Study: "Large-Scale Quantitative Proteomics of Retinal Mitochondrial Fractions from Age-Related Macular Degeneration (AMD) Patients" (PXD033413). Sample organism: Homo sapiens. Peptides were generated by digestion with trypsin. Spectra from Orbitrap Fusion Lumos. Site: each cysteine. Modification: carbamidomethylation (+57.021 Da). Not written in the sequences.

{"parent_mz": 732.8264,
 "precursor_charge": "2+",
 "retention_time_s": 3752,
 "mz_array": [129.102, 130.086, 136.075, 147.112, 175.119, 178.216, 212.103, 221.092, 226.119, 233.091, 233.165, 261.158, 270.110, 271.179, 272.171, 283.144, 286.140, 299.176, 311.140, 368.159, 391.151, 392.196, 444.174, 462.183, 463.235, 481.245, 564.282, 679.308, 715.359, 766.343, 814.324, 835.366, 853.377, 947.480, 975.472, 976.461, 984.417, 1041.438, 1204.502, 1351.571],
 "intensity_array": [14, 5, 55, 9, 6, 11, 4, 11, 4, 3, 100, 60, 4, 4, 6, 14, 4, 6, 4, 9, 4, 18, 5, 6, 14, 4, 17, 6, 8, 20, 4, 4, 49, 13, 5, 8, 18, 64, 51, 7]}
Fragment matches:
  147.112 y1
  392.196 y3
  463.235 y4
  564.282 y5
  679.308 y6
  766.343 y7
  853.377 y8
  984.417 y9
  1041.438 y10
  1351.571 y12
  261.158 b2
  481.245 b4
  1204.502 b11
  129.102 y1-H2O
  130.086 y1-NH3
  835.366 y8-H2O
  233.165 a2
  221.092 YG internal
  283.144 FY-CO internal
  311.140 FY internal
  368.159 FYG internal
  136.075 imm. Y
Best hit: LFYGMSSDTAMNK
Estimated confidence: 99%
Alternative assignments: none found
Modified residues: none; Molecular formula: C63H97N15O21S2; Calculated monoisotopic mass: 1463.6425 Da; Share of listed intensity explained: 84%; Bond coverage: 12 of 12; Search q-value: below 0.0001; Protein match: GMP reductase 1 (GMPR, P36959); Taxon: Homo sapiens; Measured neutral mass: 1463.638 Da; Order taken from the database: none